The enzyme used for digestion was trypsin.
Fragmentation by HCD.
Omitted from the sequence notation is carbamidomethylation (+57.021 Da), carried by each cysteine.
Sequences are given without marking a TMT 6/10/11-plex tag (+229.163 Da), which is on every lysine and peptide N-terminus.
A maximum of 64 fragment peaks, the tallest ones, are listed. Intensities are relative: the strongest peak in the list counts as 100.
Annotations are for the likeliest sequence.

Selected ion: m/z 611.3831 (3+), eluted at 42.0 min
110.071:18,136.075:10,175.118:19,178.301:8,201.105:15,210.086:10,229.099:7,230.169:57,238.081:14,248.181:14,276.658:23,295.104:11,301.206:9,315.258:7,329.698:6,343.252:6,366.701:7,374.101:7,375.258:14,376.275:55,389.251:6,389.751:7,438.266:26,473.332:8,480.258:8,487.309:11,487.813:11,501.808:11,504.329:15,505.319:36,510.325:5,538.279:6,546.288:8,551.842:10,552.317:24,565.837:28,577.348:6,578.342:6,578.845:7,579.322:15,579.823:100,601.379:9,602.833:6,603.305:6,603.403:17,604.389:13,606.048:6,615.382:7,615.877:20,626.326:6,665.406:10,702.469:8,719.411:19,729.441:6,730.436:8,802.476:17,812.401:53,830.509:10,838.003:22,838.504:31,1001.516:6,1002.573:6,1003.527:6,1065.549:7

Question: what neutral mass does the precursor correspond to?
(m/z − 1.00728) × 3 = 1831.127 Da.

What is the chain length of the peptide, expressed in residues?
The peptide has 9 residues.

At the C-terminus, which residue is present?
Lysine (K).

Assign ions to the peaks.
376.275 = y1, 504.329 = y2, 603.403 = y3, 702.469 = y4, 389.251 = b2^2, 501.808 = b4^2, 565.837 = b5^2, 615.382 = b6^2, 487.309 = y2-NH3, 230.169 = whole tag

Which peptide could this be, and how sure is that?
KW(+3.99)PQQVVQK [fairly confident, 90%]

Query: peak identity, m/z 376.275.
m/z 376.275 is due to y1, that is, the last residue (K), charge 1+.